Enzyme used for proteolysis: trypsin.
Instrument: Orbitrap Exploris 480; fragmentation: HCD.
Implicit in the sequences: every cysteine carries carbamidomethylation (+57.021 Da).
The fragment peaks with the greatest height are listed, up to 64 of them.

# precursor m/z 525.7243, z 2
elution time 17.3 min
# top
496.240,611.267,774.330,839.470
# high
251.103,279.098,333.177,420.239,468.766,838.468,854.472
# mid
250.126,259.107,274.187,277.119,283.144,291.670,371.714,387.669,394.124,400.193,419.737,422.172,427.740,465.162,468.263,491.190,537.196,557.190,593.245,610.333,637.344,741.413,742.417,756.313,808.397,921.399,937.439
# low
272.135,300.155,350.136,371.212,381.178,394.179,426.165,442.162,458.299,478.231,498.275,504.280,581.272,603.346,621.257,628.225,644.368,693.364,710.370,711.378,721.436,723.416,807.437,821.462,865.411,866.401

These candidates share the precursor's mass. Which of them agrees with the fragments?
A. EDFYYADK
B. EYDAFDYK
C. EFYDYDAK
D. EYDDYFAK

The answer is C.

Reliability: high
Annotated peaks:
mz,ion
333.177,y3
496.240,y4
611.267,y5
774.330,y6
387.669,y6^2+
921.399,y7
277.119,b2
478.231,y4-H2O
756.313,y6-H2O
259.107,b2-H2O
422.172,b3-H2O
537.196,b4-H2O
251.103,internal-YD-CO
279.098,internal-YD
350.136,internal-YDA
394.124,internal-DYD
426.165,internal-FYD
442.162,internal-YDY
465.162,internal-DYDA
557.190,internal-YDYD